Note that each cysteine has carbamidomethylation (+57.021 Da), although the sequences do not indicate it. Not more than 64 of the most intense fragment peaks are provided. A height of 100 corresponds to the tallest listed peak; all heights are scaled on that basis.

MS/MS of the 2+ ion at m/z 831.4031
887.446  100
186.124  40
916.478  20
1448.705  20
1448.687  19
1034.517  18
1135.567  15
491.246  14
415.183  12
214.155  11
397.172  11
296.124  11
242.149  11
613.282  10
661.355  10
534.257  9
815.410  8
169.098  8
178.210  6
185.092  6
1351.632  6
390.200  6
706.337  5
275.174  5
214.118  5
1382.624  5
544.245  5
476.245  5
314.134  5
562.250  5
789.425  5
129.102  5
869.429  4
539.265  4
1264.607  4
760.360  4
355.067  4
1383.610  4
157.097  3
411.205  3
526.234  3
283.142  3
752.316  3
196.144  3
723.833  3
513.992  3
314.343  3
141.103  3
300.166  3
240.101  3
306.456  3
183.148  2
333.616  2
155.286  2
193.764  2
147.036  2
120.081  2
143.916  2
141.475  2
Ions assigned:
275.174,y3
390.200,y4
491.246,y5
661.355,y7
887.446,y9
1034.517,y10
1135.567,y11
1264.607,y12
1351.632,y13
1448.687,y14
214.118,b2
129.102,y1-H2O
869.429,y9-H2O
186.124,a2
157.097,internal PS-CO
185.092,internal PS
296.124,internal PSE-H2O
314.134,internal PSE
415.183,internal PSET
562.250,internal PSETF
613.282,internal PEGITN[Deamidated]
120.081,imm. F
Proposed sequence: NVPSETFPEGITN[Deamidated]GAK [0.99]
PTMs: deamidation on N13 | Calculated mass: 1660.7944 Da | Cleavages seen: 10 of 15 | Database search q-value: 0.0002 | Protein: Carboxypeptidase D-like isoform X1 (LOC113502763, A0A7E5WJC2) | Location: 667-682 | Taxon: Trichoplusia ni | Order not fixed by the main ion series: N1-V2, P8-E9, G10-I11, G14-K16

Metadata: The study covers Spodoptera frugiperda and Trichoplusia ni. Experimental condition: strain: High Five; material: cells; extract: tryptic peptides, high pH reversed-phase prefractionated; method: MaxQuant Andromeda peak list, HCD FTMS. Proteins were digested with trypsin. Note that fragments of known charge are reported as if singly charged.